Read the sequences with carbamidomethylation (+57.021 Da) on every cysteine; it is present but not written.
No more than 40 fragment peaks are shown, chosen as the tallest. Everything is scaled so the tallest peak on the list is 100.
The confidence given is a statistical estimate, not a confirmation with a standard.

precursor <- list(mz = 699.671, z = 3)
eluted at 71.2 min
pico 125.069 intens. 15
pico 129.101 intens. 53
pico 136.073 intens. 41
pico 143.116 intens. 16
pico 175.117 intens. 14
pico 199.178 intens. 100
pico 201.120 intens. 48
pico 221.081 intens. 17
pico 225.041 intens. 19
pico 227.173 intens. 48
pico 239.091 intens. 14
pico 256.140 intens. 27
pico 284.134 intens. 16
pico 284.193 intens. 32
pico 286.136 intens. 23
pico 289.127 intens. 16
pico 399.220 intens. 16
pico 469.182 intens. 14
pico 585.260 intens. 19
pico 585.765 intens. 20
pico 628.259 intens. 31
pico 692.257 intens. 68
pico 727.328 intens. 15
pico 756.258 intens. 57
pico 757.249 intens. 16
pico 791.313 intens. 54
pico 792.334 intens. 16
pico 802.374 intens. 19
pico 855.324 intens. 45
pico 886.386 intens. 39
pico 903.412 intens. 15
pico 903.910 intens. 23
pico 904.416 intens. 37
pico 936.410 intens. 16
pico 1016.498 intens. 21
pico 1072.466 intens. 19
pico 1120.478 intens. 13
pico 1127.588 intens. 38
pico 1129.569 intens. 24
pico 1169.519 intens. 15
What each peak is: y1 175.117 | y3 469.182 | y6 756.258 | y7 855.324 | b2 227.173 | b3 284.193 | b10 1129.569 | y6-CH4SO 692.257 | y10-CH4SO 1120.478 | a2 199.178 | int(GLD) 286.136 | int(LGLD) 399.220
Potential peptides:
  ILGLDICKDTIVGDDM(+15.99)M(+15.99)R 90%
Mods: oxidation on M16 and oxidation on M17
Calculated monoisotopic mass: 2095.9952 Da
Residues the ladder does not order: L4-T10, G13-D15

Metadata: Source species: Arabidopsis thaliana. The digestion used trypsin. Instrument: Orbitrap Exploris 480, HCD.